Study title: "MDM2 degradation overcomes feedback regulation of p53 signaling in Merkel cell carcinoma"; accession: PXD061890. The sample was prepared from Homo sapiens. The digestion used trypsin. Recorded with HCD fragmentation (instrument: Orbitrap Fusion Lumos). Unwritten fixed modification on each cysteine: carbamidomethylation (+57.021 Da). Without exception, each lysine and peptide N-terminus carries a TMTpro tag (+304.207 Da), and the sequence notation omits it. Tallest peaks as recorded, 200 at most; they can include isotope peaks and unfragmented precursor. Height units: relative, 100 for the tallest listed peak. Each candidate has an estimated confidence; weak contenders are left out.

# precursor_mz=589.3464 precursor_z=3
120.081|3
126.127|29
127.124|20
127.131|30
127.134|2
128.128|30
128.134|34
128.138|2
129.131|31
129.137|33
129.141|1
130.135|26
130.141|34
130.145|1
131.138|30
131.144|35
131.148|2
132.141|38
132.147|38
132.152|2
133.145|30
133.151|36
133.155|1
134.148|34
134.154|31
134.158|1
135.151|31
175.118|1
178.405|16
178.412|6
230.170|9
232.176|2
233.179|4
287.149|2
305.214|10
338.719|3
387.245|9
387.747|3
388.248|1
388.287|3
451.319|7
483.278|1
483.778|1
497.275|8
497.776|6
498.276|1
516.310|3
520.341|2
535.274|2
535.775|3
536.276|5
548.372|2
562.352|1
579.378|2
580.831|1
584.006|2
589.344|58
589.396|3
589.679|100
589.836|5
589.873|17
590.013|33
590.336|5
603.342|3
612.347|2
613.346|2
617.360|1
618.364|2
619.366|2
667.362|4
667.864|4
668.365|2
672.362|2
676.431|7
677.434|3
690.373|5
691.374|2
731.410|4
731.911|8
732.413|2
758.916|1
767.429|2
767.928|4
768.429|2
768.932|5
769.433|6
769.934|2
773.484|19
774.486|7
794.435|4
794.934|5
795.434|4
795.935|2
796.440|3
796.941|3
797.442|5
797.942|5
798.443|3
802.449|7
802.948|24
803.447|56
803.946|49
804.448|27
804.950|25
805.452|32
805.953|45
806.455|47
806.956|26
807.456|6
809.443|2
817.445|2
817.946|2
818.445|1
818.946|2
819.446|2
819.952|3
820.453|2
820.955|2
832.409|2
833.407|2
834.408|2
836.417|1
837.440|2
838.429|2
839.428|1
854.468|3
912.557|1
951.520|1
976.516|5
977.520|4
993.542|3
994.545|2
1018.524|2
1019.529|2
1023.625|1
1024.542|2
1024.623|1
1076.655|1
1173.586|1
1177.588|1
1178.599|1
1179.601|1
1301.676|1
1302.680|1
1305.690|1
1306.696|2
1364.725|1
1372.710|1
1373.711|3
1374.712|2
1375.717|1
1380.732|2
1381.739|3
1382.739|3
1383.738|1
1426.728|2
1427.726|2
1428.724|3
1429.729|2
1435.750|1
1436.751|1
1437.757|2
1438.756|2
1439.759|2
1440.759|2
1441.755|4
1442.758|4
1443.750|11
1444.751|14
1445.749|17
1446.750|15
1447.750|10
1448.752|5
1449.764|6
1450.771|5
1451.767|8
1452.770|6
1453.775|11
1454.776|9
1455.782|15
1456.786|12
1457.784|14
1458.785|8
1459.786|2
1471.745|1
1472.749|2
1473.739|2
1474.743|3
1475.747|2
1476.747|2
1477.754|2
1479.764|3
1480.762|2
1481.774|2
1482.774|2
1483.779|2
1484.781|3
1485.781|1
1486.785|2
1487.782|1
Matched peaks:
  451.319 y1
  579.378 y2
  676.431 y3
  338.719 y3 2+
  773.484 y4
  387.245 y4 2+
  1076.655 y6
  516.310 b2
  603.342 b3
  690.373 b4
  837.440 b5
  993.542 b6
  497.275 b6 2+
  562.352 y2-NH3
  912.557 y5-NH3
  672.362 b4-H2O
  976.516 b6-NH3
  809.443 a5
  589.344 p 3+
  120.081 imm F
  305.214 tag ion
  126.127 tag reporter
  127.124 tag reporter
  127.131 tag reporter
  127.134 tag reporter
  128.128 tag reporter
  128.134 tag reporter
  128.138 tag reporter
  129.131 tag reporter
  129.137 tag reporter
  129.141 tag reporter
  130.135 tag reporter
  130.141 tag reporter
  130.145 tag reporter
  131.138 tag reporter
  131.144 tag reporter
  131.148 tag reporter
  132.141 tag reporter
  132.147 tag reporter
  132.152 tag reporter
  133.145 tag reporter
  133.151 tag reporter
  133.155 tag reporter
  134.148 tag reporter
  134.154 tag reporter
  134.158 tag reporter
  135.151 tag reporter
  387.747 y4 2+ M+1
  388.248 y4 2+ M+2
  497.776 b6 2+ M+1
  498.276 b6 2+ M+2
  589.679 p 3+ M+1
  590.013 p 3+ M+2
  677.434 y3 M+1
  691.374 b4 M+1
  774.486 y4 M+1
  977.520 b6-NH3 M+1
  994.545 b6 M+1
Sequence: PNSSFRPPQK, 0.99
Modifications: only the fixed ones
Chemical formula: C67[13C]14H130N18[15N]4O21
Monoisotopic mass: 1765.0132 Da
Precursor mass error: +2.4 ppm
Matched intensity: 52%
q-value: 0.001
From protein: Serine/threonine-protein kinase PAK 6 (PAK6, Q9NQU5)
Species: Homo sapiens
Residues whose order the peaks leave open: P1-N2